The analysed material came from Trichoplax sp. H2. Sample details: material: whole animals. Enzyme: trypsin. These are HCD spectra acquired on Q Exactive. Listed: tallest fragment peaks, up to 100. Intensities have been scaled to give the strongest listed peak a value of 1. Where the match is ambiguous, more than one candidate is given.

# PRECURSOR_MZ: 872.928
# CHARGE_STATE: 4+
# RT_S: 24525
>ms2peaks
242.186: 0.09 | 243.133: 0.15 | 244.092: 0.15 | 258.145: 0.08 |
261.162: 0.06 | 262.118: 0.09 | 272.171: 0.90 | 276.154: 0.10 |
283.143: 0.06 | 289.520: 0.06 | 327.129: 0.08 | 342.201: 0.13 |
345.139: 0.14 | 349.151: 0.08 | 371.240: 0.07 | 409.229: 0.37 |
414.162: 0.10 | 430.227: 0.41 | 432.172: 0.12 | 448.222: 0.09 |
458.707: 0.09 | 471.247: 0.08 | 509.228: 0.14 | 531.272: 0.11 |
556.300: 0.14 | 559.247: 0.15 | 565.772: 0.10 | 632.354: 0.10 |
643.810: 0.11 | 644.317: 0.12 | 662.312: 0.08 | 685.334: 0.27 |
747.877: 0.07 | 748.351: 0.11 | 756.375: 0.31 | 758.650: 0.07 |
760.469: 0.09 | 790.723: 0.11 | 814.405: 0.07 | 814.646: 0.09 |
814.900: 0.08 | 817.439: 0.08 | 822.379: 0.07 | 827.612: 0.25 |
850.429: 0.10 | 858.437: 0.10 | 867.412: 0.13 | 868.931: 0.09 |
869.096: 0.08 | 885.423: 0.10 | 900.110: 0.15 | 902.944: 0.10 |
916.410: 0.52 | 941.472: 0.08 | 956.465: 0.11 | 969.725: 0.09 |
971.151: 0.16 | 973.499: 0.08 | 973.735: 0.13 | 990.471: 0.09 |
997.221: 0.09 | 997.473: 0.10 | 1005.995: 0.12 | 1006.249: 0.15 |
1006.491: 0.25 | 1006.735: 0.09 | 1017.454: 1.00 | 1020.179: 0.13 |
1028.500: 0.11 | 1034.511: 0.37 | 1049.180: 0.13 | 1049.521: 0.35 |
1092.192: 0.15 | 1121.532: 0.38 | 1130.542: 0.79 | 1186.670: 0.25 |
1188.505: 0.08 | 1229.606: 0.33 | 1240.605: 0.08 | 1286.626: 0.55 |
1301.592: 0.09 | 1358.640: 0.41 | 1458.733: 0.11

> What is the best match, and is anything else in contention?
TDQSFNVVDIKPANMEELVEVITC(+57.02)AEFHPR [0.99]

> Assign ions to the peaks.
| m/z | ion |
|---|---|
| 242.186 | internal IK |
| 243.133 | internal EL |
| 244.092 | internal DQ |
| 262.118 | internal FN |
| 272.171 | y2 |
| 327.129 | b3-H2O |
| 342.201 | internal ELV |
| 345.139 | b3 |
| 349.151 | internal SFN |
| 409.229 | y3 |
| 414.162 | b4-H2O |
| 432.172 | b4 |
| 458.707 | y7++ |
| 471.247 | internal EELV |
| 509.228 | y8++ |
| 556.300 | y4 |
| 565.772 | y9++ |
| 685.334 | y5 |
| 756.375 | y6 |
| 790.723 | y20+++ |
| 822.379 | b15-NH3++ |
| 850.429 | y14++ |
| 916.410 | y7 |
| 1017.454 | y8 |
| 1121.532 | y19++ |
| 1130.542 | y9 |
| 1229.606 | y10 |
| 1358.640 | y11 |

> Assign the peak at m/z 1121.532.
m/z 1121.532 is identified as y19++, representing the last 19 residues (PANMEELVEVITCAEFHPR), charge 2+.

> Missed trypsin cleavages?
None.

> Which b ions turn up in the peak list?
b3 and b4.

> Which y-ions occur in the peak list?
y2, y3, y4, y5, y6, y7, y8, y9, y10, y11, y14, y19 and y20.